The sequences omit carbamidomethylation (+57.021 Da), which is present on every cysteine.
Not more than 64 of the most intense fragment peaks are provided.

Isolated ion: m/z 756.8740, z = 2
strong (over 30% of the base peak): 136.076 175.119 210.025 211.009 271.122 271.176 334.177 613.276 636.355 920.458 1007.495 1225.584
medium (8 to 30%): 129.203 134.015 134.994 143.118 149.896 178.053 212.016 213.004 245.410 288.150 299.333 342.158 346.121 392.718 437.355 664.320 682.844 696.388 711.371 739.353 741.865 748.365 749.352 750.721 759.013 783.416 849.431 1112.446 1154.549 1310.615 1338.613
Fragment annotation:
- 175.119: y1
- 271.122: b2-NH3
- 271.176: y2-NH3
- 288.150: b2
- 342.158: b3-NH3
- 613.276: b11 2+
- 664.320: b6
- 682.844: y12-NH3 2+
- 748.365: precursor-NH3 2+
- 849.431: y7
- 920.458: y8
- 1007.495: y9
- 1112.446: b10
- 1154.549: y10
- 1225.584: b11
- 1338.613: b12
Putative IDs:
1. MRAFSASCSNLLR: 0.99
Elemental formula: C62H105N21O19S2
Precursor mass error: -0.2 ppm
Matched intensity: 46%
Bonds covered: 8 of 12
Order not shown by the fragments: M1-R2, S7-N10

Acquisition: Organisms in this study: Leishmania tarentolae and Trypanosoma cruzi cruzi. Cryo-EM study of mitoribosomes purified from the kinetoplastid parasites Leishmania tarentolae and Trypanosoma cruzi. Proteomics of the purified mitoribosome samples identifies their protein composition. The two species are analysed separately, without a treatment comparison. Acquisition instrument: Q Exactive.